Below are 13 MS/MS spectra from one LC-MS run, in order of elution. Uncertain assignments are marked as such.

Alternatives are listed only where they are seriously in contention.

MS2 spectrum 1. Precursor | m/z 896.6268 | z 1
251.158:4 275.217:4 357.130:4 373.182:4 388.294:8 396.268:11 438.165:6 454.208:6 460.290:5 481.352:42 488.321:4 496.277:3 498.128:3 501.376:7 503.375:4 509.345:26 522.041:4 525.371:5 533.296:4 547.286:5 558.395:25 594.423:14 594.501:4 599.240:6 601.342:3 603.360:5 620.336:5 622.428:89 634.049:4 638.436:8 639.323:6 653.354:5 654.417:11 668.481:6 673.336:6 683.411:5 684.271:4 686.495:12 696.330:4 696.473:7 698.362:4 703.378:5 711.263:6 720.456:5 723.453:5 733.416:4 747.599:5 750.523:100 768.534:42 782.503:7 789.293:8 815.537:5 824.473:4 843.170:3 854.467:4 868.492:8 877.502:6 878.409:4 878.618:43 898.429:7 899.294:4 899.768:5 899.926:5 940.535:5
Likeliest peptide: LPKGILKK, probability 0.95
Calculated monoisotopic mass: 895.6219 Da
Annotated peaks:
- 388.29: y3
- 396.27: b4
- 481.35: a5
- 501.38: y4
- 509.35: b5
- 558.40: y5
- 622.43: b6
- 686.50: y6
- 750.52: b7
- 878.62: precursor-H2O

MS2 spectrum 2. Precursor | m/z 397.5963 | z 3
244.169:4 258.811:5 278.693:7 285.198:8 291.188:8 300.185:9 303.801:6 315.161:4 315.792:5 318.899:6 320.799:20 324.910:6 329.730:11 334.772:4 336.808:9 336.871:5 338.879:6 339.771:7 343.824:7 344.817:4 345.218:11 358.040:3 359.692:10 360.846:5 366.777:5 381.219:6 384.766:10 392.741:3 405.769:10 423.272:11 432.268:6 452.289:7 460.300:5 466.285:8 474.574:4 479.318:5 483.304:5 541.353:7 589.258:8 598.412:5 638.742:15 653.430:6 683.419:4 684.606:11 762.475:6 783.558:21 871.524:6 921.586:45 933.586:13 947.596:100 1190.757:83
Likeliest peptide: unknown

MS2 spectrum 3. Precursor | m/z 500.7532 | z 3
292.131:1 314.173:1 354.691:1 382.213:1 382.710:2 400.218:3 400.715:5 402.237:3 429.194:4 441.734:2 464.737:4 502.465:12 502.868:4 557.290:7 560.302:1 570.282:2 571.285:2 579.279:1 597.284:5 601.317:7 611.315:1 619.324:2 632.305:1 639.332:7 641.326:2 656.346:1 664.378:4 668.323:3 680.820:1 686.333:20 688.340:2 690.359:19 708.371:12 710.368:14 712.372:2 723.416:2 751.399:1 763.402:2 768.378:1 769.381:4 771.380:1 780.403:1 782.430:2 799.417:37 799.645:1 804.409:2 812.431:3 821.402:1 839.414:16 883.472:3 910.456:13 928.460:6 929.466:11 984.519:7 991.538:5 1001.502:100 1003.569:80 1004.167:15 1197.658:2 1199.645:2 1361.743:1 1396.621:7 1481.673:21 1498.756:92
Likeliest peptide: no reliable match
Seems to contain ions of: AELEKHMAA/2 at m/z 500.25, with y3 292.13, b3 314.17, y4 429.19, y5 557.29, y6 686.33, b6 708.37, y7 799.42, b7 839.41, b8 910.46, y8 928.46

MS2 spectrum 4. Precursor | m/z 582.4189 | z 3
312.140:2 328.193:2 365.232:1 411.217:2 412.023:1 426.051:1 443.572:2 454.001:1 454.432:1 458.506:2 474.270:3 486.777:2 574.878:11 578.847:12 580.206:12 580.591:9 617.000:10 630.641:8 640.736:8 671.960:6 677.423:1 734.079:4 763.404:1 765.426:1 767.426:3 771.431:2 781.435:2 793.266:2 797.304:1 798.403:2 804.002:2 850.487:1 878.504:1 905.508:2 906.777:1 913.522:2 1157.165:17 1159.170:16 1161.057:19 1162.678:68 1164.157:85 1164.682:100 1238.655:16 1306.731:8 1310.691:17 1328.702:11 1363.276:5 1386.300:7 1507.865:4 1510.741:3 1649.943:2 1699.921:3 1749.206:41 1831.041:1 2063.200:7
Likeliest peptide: no peptide assigned

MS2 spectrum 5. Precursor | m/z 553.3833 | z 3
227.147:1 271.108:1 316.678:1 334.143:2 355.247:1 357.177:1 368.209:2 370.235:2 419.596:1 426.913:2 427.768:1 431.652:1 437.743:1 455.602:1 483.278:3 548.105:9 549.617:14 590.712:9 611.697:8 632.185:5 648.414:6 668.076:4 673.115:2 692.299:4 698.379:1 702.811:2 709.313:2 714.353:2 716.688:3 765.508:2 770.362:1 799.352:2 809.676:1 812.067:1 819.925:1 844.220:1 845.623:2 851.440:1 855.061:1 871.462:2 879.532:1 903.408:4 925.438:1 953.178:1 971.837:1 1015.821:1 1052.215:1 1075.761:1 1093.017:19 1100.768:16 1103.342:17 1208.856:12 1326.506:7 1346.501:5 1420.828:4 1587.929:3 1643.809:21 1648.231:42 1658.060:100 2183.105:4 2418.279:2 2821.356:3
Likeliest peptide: unknown

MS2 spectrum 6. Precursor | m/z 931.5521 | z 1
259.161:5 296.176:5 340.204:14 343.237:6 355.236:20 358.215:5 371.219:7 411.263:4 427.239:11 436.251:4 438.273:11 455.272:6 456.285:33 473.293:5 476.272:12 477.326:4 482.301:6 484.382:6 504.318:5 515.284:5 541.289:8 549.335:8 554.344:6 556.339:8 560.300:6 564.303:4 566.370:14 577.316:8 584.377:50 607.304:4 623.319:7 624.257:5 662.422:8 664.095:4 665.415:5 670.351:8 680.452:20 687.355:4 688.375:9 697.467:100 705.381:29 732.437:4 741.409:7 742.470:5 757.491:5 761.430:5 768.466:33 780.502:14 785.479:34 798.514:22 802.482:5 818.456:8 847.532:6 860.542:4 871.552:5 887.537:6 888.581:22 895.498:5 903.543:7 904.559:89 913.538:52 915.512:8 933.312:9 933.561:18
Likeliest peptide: LIQTKITD, probability 0.98
Calculated monoisotopic mass: 930.5386 Da
Annotated peaks:
- 340.20: internal QTK-H2O
- 343.24: internal TKI
- 355.24: b3
- 358.22: internal QTK
- 438.27: b4-H2O
- 456.29: b4
- 476.27: y4
- 560.30: y5-NH3
- 566.37: b5-H2O
- 577.32: y5
- 584.38: b5
- 680.45: b6-NH3
- 687.36: y6-H2O
- 697.47: b6
- 705.38: y6
- 780.50: b7-H2O
- 798.51: b7
- 818.46: y7
- 913.54: precursor-H2O

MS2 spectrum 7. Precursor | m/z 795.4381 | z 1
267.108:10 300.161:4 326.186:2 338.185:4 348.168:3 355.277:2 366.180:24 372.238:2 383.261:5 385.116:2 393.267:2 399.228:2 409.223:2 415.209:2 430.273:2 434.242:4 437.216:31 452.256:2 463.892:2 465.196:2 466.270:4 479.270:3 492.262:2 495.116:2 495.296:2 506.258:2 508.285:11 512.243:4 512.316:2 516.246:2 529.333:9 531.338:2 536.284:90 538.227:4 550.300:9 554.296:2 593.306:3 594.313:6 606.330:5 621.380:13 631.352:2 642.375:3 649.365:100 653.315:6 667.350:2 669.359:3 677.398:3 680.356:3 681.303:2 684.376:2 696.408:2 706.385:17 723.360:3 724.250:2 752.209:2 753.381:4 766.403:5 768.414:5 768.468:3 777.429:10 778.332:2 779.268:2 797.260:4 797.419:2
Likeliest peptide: HEVAVLGA, probability 0.95
Calculated monoisotopic mass: 794.4287 Da
Annotated peaks:
- 267.11: b2
- 338.19: a3
- 366.18: b3
- 383.26: internal VAVL
- 399.23: internal EVAV
- 409.22: a4
- 430.27: y5
- 437.22: b4
- 508.29: a5
- 529.33: y6
- 536.28: b5
- 621.38: a6
- 631.35: b6-H2O
- 649.37: b6
- 706.39: b7
- 777.43: precursor-H2O

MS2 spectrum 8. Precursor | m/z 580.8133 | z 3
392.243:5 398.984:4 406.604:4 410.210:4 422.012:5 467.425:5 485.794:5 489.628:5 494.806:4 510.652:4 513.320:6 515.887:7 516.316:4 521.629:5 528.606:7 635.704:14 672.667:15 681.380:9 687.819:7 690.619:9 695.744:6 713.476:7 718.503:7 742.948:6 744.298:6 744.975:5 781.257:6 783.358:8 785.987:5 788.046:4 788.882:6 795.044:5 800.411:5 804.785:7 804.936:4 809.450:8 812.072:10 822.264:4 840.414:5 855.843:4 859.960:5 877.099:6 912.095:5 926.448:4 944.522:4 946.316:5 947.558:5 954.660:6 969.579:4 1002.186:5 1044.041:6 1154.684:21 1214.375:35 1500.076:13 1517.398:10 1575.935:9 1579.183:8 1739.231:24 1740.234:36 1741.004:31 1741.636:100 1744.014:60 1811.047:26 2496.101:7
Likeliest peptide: no peptide assigned

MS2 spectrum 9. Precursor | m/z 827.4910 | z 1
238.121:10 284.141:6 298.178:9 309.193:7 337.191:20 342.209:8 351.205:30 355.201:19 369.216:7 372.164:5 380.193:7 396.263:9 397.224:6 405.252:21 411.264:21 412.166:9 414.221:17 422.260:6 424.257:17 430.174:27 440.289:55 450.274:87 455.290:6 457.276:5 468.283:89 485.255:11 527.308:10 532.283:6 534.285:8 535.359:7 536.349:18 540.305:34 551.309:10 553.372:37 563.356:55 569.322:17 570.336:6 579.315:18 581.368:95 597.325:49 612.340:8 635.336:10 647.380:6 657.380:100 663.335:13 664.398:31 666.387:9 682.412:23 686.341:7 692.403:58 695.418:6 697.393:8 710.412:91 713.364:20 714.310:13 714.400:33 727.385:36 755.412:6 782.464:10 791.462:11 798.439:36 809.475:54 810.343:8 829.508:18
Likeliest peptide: LSPLGIEV, probability 0.50; alternatively IGPTVLEV, probability 0.40
The fragments do not clearly separate these candidates.
Annotated peaks (first sequence):
- 298.18: b3
- 342.21: y3-H2O
- 355.20: internal SPLG
- 411.26: b4
- 440.29: a5
- 450.27: b5-H2O
- 468.28: b5
- 553.37: a6
- 563.36: b6-H2O
- 581.37: b6
- 682.41: a7
- 692.40: b7-H2O
- 710.41: b7
- 714.40: y7
- 809.48: precursor-H2O

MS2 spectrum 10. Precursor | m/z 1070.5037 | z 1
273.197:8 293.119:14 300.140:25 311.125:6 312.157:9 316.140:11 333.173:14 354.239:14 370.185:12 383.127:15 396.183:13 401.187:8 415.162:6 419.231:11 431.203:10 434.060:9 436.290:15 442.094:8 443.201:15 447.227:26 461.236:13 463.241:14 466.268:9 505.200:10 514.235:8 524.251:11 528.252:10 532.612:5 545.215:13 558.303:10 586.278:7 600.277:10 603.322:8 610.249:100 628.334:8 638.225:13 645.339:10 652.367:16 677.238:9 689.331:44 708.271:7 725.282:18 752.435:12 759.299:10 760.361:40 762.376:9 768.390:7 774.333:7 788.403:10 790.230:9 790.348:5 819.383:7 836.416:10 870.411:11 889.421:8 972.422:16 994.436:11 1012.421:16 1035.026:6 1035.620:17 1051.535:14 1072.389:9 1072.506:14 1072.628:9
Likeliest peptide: FVVDPMAEY, probability 0.95
Calculated monoisotopic mass: 1069.4790 Da
Annotated peaks:
- 300.14: internal PMA
- 311.13: y2
- 312.16: internal VDP
- 415.16: internal DPMA
- 443.20: internal VDPM
- 461.24: b4
- 558.30: b5
- 610.25: y5
- 689.33: b6
- 725.28: y6
- 760.36: b7
- 889.42: b8

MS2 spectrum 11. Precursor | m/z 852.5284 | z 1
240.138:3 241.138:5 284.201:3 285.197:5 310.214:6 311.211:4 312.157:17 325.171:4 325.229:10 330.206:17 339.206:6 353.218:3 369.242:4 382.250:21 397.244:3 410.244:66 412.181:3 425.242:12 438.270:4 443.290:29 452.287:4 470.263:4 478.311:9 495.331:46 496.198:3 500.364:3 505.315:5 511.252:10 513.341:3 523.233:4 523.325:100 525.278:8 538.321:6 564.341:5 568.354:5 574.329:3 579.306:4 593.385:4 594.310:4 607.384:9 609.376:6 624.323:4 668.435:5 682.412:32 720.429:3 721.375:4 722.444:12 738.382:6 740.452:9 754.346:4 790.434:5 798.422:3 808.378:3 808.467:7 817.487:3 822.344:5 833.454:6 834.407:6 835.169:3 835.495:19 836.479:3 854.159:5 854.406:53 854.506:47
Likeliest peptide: GLPAALPTL, probability 0.80; alternatively LQPALPTL, probability 0.10
The fragments do not clearly separate these candidates.
Annotated peaks (first sequence):
- 240.14: internal PAA
- 311.21: a4
- 330.21: y3
- 339.21: b4
- 353.22: internal LPAA
- 382.25: a5
- 410.24: b5
- 443.29: y4
- 495.33: a6
- 505.32: b6-H2O
- 523.33: b6
- 682.41: y7
- 835.50: precursor-NH3

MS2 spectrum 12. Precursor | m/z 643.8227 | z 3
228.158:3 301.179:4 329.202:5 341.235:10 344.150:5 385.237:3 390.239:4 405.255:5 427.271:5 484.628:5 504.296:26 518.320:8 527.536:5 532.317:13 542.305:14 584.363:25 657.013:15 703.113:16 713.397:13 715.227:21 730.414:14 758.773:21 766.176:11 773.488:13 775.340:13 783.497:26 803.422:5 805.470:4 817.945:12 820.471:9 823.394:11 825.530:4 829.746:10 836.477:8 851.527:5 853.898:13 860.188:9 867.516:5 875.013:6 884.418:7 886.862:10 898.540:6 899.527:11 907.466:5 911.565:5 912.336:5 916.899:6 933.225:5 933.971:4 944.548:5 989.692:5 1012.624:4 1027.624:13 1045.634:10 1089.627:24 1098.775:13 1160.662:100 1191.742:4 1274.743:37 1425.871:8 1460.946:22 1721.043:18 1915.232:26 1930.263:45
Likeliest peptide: unknown

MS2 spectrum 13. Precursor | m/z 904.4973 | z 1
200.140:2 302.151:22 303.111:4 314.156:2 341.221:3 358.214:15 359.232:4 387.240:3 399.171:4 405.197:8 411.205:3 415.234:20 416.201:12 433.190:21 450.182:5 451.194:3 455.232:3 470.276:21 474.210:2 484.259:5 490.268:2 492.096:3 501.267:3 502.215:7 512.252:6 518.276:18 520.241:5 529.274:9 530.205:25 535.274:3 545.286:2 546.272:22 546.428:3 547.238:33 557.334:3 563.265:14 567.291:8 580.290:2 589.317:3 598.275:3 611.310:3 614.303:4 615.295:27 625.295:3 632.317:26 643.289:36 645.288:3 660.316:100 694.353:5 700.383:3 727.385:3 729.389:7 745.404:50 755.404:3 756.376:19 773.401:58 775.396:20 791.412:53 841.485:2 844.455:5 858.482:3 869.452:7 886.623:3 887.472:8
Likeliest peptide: LPFGMNII, probability 0.98
Calculated monoisotopic mass: 903.4888 Da
Annotated peaks:
- 302.15: internal PFG
- 303.11: internal GMN
- 341.22: y3-H2O
- 358.21: b3
- 359.23: y3
- 387.24: a4
- 415.23: b4
- 416.20: internal GMNI
- 433.19: internal PFGM
- 450.18: internal FGMN
- 490.27: y4
- 518.28: a5
- 546.27: b5
- 547.24: internal PFGMN
- 632.32: a6
- 643.29: b6-NH3
- 660.32: b6
- 694.35: y6
- 745.40: a7
- 756.38: b7-NH3
- 773.40: b7
- 791.41: y7
- 887.47: precursor-NH3

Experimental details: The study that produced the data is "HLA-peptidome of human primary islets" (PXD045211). Organism of origin: Homo sapiens. Islets lysed by bead beating in IGEPAL buffer; HLA-I complexes immunoprecipitated with W6/32 beads, peptides acid-eluted, 5 kDa filtered, C18 cleaned; nanoElute Aurora C18 60 min gradient on timsTOF SCP, DDA-PASEF. Recorded for this sample: material: pancreatic islets; clinical group: non-diabetic donor; treatment: none (untreated); extract: HLA class I-bound peptides (W6/32 immunoprecipitation). Protease treatment was omitted before the peptides were measured. MS used: timsTOF SCP.